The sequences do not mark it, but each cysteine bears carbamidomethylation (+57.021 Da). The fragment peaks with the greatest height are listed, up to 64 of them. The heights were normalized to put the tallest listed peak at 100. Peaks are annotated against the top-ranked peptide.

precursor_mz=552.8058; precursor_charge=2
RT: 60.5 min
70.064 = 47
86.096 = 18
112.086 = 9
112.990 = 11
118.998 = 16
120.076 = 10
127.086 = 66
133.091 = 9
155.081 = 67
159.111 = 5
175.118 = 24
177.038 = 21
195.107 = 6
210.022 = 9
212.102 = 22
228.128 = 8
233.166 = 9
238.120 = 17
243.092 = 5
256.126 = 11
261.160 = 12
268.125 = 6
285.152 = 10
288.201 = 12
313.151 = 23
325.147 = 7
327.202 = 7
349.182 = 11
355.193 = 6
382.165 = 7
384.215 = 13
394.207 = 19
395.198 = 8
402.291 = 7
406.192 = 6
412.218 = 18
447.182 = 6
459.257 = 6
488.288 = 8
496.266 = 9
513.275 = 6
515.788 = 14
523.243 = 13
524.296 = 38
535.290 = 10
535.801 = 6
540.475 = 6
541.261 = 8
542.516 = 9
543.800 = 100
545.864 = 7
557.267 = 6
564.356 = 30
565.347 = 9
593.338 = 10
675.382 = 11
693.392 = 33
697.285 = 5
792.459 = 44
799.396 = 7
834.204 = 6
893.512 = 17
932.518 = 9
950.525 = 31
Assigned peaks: y1 (175.118); y2 (288.201); y4 (564.356); y5 (693.392); y6 (792.459); y7 (893.512); y8 (950.525); y9^2+ (524.296); b2 (155.081); b3 (212.102); b4 (313.151); b5 (412.218); b6 (541.261); y5-H2O (675.382); y8-H2O (932.518); y9-NH3^2+ (515.788); b5-H2O (394.207); b6-H2O (523.243); b8-H2O (799.396); a2 (127.086); a4 (285.152); precursor-H2O^2+ (543.800); PGT-H2O internal (238.120); PGT internal (256.126); imm(P) (70.064); imm(L/I) (86.096); imm(R-NH3) (112.086)
Sequence: GPGTVEYLLR (very high)
Modified residues: none; Chemical formula: C50H81N13O15; Calculated mass: 1103.5975 Da

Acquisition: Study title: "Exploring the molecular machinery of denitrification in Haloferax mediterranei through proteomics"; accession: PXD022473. Material from Haloferax mediterranei ATCC 33500 was analysed. Sample details: strain: R-4 (ATCC 33500); material: membrane fraction (detergent micelles); genotype: wild type; treatment: anaerobic with 50 mM nitrate (denitrifying); time: 6 days anaerobic incubation; medium: 20% salt water with 0.5% yeast extract; extract: Triton X-100 solubilised membrane proteins; method: reversed-phase peptide LC, positive ESI QTOF, Auto MS/MS. The peptides result from digestion with trypsin. The technique used to fragment the peptides was CID.